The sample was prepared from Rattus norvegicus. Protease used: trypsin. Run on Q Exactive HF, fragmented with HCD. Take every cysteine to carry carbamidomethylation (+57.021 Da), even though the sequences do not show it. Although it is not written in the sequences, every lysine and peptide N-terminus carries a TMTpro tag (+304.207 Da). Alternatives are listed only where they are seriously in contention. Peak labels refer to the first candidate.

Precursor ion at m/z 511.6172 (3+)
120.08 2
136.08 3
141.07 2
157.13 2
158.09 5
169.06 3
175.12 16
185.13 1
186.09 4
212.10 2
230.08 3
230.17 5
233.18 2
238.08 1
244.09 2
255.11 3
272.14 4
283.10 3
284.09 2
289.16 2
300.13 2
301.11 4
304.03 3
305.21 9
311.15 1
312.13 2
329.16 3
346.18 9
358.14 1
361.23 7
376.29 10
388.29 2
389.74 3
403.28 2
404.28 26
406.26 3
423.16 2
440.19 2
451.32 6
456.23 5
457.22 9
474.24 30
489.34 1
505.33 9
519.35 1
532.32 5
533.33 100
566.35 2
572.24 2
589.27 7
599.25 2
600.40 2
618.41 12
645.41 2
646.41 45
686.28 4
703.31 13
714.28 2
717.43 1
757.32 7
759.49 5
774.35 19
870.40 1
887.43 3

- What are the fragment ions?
  175.12 = y1; 289.16 = y2; 346.18 = y3; 474.24 = y4; 589.27 = y5; 703.31 = y6; 774.35 = y7; 887.43 = y8; 404.28 = b1; 533.33 = b2; 646.41 = b3; 759.49 = b4; 158.09 = y1-17; 272.14 = y2-17; 329.16 = y3-17; 456.23 = y4-18; 457.22 = y4-17; 572.24 = y5-17; 686.28 = y6-17; 757.32 = y7-17; 870.40 = y8-17; 376.29 = a1; 505.33 = a2; 618.41 = a3; 157.13 = int. IA-28; 185.13 = int. IA; 186.09 = int. AN; 230.08 = int. ND; 244.09 = int. DQ; 300.13 = int. QGN; 301.11 = int. AND; 358.14 = int. NDQ; 305.21 = intact tag

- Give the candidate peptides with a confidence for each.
  VEIIANDQGNR
How sure: 99%

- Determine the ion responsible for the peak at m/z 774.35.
  m/z 774.35: y7, the last 7 residues (ANDQGNR), charge 1+.

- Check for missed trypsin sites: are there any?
  No missed sites.

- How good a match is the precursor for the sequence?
  A theoretical m/z of 511.6166 puts the error at +1.2 ppm.